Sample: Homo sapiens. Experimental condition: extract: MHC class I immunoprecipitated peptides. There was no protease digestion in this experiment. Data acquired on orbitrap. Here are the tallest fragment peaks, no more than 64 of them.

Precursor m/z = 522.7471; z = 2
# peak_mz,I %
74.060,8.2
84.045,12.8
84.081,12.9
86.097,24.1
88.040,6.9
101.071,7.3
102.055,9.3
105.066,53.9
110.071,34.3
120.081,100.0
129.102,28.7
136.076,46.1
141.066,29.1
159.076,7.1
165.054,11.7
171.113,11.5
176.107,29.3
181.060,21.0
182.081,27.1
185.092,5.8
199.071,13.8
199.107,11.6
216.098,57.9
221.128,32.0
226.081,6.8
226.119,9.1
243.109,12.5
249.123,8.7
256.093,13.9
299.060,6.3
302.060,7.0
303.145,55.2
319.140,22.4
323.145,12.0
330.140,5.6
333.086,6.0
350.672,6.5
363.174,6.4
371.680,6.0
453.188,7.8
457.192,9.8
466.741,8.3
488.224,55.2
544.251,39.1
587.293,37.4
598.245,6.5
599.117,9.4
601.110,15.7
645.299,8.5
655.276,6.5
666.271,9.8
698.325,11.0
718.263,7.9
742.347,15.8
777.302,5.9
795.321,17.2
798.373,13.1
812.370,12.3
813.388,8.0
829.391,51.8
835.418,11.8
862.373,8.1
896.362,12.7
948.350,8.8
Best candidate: SQNQVGQHF
Confidence: confident, 99%
Elemental formula: C44H65N15O15 | Monoisotopic mass: 1043.4785 Da | Error: +1.1 ppm | Explained intensity: 41% | Cleavages seen: 5 of 8 | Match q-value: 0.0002 | Source protein: DENN domain-containing protein 1B (DENND1B, Q6P3S1) | Taxon: Homo sapiens
Fragment ions:
y2: 303.145
y4: 488.224
y5: 587.293
y7: 829.391
b2: 216.098
b3: 330.140
b7: 742.347
y6-NH3: 698.325
y7-NH3: 812.370
b2-NH3: 199.071
b8-NH3: 862.373
internal GQH: 323.145
Q-NH3 immonium: 84.045
Q immonium: 101.071
H immonium: 110.071
F immonium: 120.081